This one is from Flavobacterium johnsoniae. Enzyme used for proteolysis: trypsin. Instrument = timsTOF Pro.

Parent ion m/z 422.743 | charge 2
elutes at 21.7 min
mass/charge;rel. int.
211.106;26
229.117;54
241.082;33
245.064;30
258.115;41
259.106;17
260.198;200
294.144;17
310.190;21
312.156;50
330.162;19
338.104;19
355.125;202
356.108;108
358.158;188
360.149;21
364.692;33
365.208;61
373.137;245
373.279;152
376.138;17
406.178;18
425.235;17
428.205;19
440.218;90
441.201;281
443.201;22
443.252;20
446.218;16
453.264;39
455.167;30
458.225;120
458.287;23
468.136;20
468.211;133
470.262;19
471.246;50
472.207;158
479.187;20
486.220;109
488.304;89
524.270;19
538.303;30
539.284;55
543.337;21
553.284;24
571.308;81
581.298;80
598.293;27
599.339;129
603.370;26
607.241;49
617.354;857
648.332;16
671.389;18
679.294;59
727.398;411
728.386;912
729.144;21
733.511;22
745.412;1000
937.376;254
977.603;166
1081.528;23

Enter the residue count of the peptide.
The peptide is 7 residues long.

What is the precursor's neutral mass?
843.471 Da, from (m/z − 1.00728) × 2.

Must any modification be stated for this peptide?
No modifications to list.

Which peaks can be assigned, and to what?
260.20 (y2 +LK); 373.28 (y3 +I); 488.30 (y4 +D); 617.35 (y5 +E); 745.41 (y6 +Q); 472.21 (b4); 599.34 (y5-H2O); 727.40 (y6-H2O); 728.39 (y6-NH3); 364.69 (y6-NH3²⁺); 211.11 (b2-NH3); 229.12 (internal DI); 355.13 (internal QED-H2O); 373.14 (internal QED); 471.25 (internal EDIL); 486.22 (internal QEDI)

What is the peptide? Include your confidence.
#1 VQEDILK, probability 99%

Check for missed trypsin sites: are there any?
Count: 0.

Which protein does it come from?
DNA helicase RecQ (SAMN05444388_103268, A0A1M5KZ55), residues 186 to 192 (not unique: other genes encoding it, 1).

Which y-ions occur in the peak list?
y2, y3, y4, y5 and y6.